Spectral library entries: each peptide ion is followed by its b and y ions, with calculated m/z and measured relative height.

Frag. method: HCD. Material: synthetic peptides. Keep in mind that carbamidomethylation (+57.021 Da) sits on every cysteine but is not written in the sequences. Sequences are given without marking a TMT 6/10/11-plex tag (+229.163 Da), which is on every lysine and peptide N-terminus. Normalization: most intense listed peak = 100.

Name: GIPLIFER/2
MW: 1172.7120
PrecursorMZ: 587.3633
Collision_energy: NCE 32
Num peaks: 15
175.119 100 y1
287.192 29 b1
304.162 5 y2
387.729 1 y6(2+)
400.276 91 b2
451.230 6 y3
497.328 2 b3
564.314 3 y4
610.413 58 b4
677.398 2 y5
723.497 71 b5
774.451 79 y6
870.565 24 b6
887.535 6 y7
999.608 36 b7

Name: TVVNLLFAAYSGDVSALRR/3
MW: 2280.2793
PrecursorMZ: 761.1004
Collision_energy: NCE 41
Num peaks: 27
175.119 31 y1
258.174 2 y4(2+)
301.690 4 y5(2+)
331.218 12 b1
351.224 26 y6(2+)
408.738 2 y7(2+)
430.286 22 b2
444.304 2 y3
480.765 4 y9(2+)
515.341 2 y4
529.355 25 b3
562.296 3 y10(2+)
597.815 3 y11(2+)
602.373 6 y5
633.333 5 y12(2+)
643.398 100 b4
701.442 10 y6
706.868 3 y13(2+)
756.482 73 b5
869.566 41 b6
873.490 4 y8
960.522 6 y9
1016.634 7 b7
1123.585 2 y10
1158.708 2 b9
1194.623 3 y11
1265.660 3 y12

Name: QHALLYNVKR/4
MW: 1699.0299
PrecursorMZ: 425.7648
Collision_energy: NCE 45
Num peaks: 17
175.119 30 y1
248.147 40 b2(2+)
283.666 13 b3(2+)
316.226 2 y3(2+)
340.208 4 b4(2+)
358.229 100 b1
373.248 3 y4(2+)
454.779 7 y5(2+)
495.288 41 b2
511.321 8 y6(2+)
566.325 12 b3
567.863 3 y7(2+)
603.382 2 y8(2+)
679.409 4 b4
745.488 2 y4
908.552 3 y5
1021.636 1 y6

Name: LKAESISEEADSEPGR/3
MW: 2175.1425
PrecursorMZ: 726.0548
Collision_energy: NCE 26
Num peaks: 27
175.119 6 y1
329.193 67 y3
343.254 4 b1
350.760 5 b2(2+)
386.278 6 b3(2+)
450.800 29 b4(2+)
458.236 3 y4
494.316 20 b5(2+)
545.268 70 y5
550.858 30 b6(2+)
594.374 18 b7(2+)
658.895 22 b8(2+)
660.295 9 y6
723.416 33 b9(2+)
731.332 16 y7
758.935 13 b10(2+)
816.448 100 b11(2+)
859.964 10 b12(2+)
860.374 8 y8
917.455 5 y15(2+)
924.486 55 b13(2+)
989.417 7 y9
1001.523 5 b15(2+)
1076.449 19 y10
1100.708 3 b6
1189.533 4 y11
1276.565 7 y12

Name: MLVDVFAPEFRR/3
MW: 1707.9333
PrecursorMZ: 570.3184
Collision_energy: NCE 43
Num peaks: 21
175.119 37 y1
239.648 12 y3(2+)
331.220 1 y2
352.696 27 y5(2+)
361.211 22 b1
388.214 9 y6(2+)
461.748 5 y7(2+)
474.295 31 b2
478.288 5 y3
511.283 14 y8(2+)
573.363 13 b3
607.331 2 y4
618.330 2 y10(2+)
674.872 1 y11(2+)
688.390 100 b4
704.384 12 y5
775.421 4 y6
787.459 21 b5
922.489 2 y7
934.527 3 b6
1005.564 1 b7

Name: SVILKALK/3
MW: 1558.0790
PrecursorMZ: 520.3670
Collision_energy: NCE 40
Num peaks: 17
317.202 33 b1
376.276 100 y1
416.271 37 b2
459.331 12 y4(2+)
489.360 34 y2
500.352 17 b5(2+)
515.873 25 y5(2+)
529.355 34 b3
535.871 19 b6(2+)
560.397 48 y3
572.415 16 y6(2+)
592.413 20 b7(2+)
621.949 17 y7(2+)
642.439 21 b4
917.655 11 y4
999.697 8 b5
1030.739 7 y5

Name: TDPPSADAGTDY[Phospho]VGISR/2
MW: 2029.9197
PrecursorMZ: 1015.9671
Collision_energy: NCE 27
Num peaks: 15
175.119 1 y1
262.151 2 y2
331.218 3 b1
432.257 2 y4
446.245 100 b2
774.355 6 y6
793.348 4 y15(2+)
913.446 9 b7
984.484 4 b8
1047.451 1 y9
1118.488 10 y10
1233.515 1 y11
1257.580 3 b11
1391.584 4 y13
1585.689 29 y15

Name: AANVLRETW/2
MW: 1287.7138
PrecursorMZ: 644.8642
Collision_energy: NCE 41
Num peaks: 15
205.097 19 y1
301.207 27 b1
306.145 11 y2
372.244 20 b2
427.774 15 b6(2+)
486.287 100 b3
492.295 6 b7(2+)
542.819 3 b8(2+)
585.356 90 b4
591.289 5 y4
698.440 26 b5
704.373 5 y5
803.441 6 y6
917.484 5 y7
988.521 9 y8

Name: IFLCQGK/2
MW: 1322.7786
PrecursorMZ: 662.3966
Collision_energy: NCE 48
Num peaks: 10
343.254 100 b1
376.276 17 y1
433.297 29 y2
490.323 47 b2
561.356 9 y3
603.407 12 b3
721.386 10 y4
763.437 3 b4
834.471 4 y5
981.539 3 y6

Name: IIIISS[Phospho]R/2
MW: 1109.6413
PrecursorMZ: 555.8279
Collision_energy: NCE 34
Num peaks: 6
175.119 30 y1
343.254 79 b1
456.338 56 b2
569.422 100 b3
682.506 59 b4
769.539 6 b5

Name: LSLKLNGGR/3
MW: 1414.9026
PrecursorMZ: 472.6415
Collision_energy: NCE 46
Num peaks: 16
175.119 100 y1
232.140 11 y2
289.162 29 y3
343.254 80 b1
403.205 28 y4
430.286 81 b2
450.818 53 b4(2+)
507.360 6 b5(2+)
516.289 33 y5
537.335 17 y8(2+)
543.370 42 b3
564.381 5 b6(2+)
592.892 4 b7(2+)
621.403 6 b8(2+)
873.547 5 y6
1073.663 7 y8

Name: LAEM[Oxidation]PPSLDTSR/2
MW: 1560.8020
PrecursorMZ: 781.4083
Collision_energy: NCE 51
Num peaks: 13
175.119 81 y1
262.151 25 y2
343.254 100 b1
363.199 91 y3
414.291 88 b2
478.226 8 y4
510.245 24 y9(2+)
543.334 84 b3
591.310 6 y5
678.342 4 y6
690.369 5 b4
775.394 6 y7
872.447 10 y8